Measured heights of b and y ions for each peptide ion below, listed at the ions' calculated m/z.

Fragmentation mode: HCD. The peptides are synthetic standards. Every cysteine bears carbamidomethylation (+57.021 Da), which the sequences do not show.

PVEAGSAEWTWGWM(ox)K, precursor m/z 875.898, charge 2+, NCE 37
'1354.589': 0.035 "y11"
'1010.455': 0.125 "y7"
'824.376': 0.238 "y6"
'741.341': 0.044 "b8"
'723.328': 0.219 "y5"
'537.249': 0.350 "y4"
'480.228': 0.121 "y3"
'397.208': 0.219 "b4"
'326.171': 0.620 "b3"
'294.148': 0.398 "y2"
'197.128': 1.000 "b2"
'147.113': 0.123 "y1"

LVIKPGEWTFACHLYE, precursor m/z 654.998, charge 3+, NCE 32
'1509.647': 0.345 "y12"
'1242.688': 0.089 "b11"
'1226.530': 0.097 "y9"
'1040.451': 0.254 "y8"
'1024.583': 0.178 "b9"
'939.403': 0.470 "y7"
'923.535': 0.194 "b8"
'875.917': 0.208 "y14++"
'826.935': 0.133 "b14++"
'819.375': 0.162 "y13++"
'792.334': 0.682 "y6"
'770.392': 0.189 "b13++"
'755.327': 0.338 "y12++"
'737.456': 0.362 "b7"
'721.297': 0.202 "y5"
'561.267': 0.309 "y4"
'470.205': 0.297 "y7++"
'462.271': 0.083 "b8++"
'326.244': 0.102 "b3"
'311.124': 0.332 "y2"
'213.160': 1.000 "b2"
'148.060': 0.612 "y1"

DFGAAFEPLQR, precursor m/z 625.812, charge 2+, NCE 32
'988.521': 0.595 "y9"
'931.500': 0.193 "y8"
'860.462': 0.938 "y7"
'789.425': 0.971 "y6"
'738.309': 0.014 "b7"
'642.357': 0.480 "y5"
'609.267': 0.042 "b6"
'513.314': 1.000 "y4"
'466.253': 0.014 "y8++"
'462.198': 0.164 "b5"
'430.735': 0.008 "y7++"
'416.262': 0.014 "y3"
'395.216': 0.018 "y6++"
'391.161': 0.323 "b4"
'320.124': 0.951 "b3"
'303.178': 0.037 "y2"
'263.103': 0.456 "b2"
'175.119': 0.130 "y1"

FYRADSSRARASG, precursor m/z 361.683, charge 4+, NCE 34
'538.277': 0.048 "b4"
'489.242': 0.232 "y10++"
'461.247': 0.144 "y5"
'453.723': 0.083 "y9++"
'432.885': 1.000 "y12+++"
'396.210': 0.501 "y8++"
'390.210': 0.038 "y4"
'378.531': 0.133 "y11+++"
'163.071': 0.088 "y2"